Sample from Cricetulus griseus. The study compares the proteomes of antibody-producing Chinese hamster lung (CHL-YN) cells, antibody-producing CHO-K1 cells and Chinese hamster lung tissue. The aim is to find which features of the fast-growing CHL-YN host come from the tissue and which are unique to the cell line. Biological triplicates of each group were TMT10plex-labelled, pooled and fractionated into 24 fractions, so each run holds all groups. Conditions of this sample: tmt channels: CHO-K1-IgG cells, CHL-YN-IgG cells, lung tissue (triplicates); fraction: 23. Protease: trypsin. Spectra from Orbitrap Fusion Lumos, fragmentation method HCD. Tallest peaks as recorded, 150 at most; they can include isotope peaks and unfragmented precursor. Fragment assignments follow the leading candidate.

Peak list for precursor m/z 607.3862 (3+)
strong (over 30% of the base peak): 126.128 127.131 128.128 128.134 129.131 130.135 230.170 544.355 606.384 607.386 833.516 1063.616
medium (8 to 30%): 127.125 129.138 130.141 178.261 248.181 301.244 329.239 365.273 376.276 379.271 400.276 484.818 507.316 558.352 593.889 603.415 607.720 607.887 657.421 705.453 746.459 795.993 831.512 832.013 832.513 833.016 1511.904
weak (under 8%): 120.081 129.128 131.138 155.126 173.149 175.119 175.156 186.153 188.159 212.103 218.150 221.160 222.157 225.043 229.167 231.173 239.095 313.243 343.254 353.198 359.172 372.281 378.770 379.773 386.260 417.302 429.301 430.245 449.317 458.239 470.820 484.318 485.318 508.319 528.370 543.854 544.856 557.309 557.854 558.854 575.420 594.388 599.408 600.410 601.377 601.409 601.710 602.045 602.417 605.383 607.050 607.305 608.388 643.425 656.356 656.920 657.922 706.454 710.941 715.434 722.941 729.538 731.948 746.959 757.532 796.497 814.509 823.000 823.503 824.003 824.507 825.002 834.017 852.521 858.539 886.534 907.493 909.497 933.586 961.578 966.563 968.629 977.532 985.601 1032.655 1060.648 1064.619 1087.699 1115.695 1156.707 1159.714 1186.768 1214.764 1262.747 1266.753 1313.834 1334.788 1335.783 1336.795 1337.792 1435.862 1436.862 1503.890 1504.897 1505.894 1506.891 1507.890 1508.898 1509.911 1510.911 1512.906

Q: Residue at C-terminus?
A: Lysine, symbol K.

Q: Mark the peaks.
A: 120.081: Imm-F, 126.128: reporter ion, 127.125: reporter ion, 127.131: reporter ion, 128.128: reporter ion, 128.134: reporter ion, 129.128: reporter ion, 129.131: reporter ion, 129.138: reporter ion, 130.135: reporter ion, 130.141: reporter ion, 131.138: reporter ion, 212.103: int PN, 230.170: intact tag, 231.173: intact tag M+1, 301.244: a(1), 329.239: b(1), 359.172: int PNF, 372.281: a(2), 376.276: y(1), 379.271: b(3)²⁺, 379.773: b(3)²⁺ M+1, 400.276: b(2), 429.301: int AK(+229.16), 458.239: int PNFV, 484.818: b(5)²⁺, 485.318: b(5)²⁺ M+1, 507.316: y(2), 508.319: y(2) M+1, 557.309: int PNFVV, 558.352: b(6)²⁺, 558.854: b(6)²⁺ M+1, 601.377: parent-H2O³⁺, 601.710: parent-NH3³⁺, 602.045: parent-NH3³⁺ M+1, 607.386: parent³⁺, 607.720: parent³⁺ M+1, 657.421: b(8)²⁺, 657.922: b(8)²⁺ M+1, 705.453: y(4), 706.454: y(4) M+1, 710.941: y(8)²⁺, 722.941: b(9)²⁺, 729.538: a(3), 746.459: y(9)²⁺, 746.959: y(9)²⁺ M+1, 757.532: b(3), 852.521: y(5), 966.563: y(6), 968.629: b(5), 1063.616: y(7), 1064.619: y(7) M+1, 1087.699: a(6), 1115.695: b(6), 1186.768: a(7), 1214.764: b(7), 1313.834: b(8)

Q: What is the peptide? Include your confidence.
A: (+229.16)-VAK(+229.16)PNFVVMK(+229.16)
How sure: 99%
Alternative assignments: none found

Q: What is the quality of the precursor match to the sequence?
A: Computed m/z 607.3860, giving +0.3 ppm error.

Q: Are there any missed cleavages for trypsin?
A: None were missed.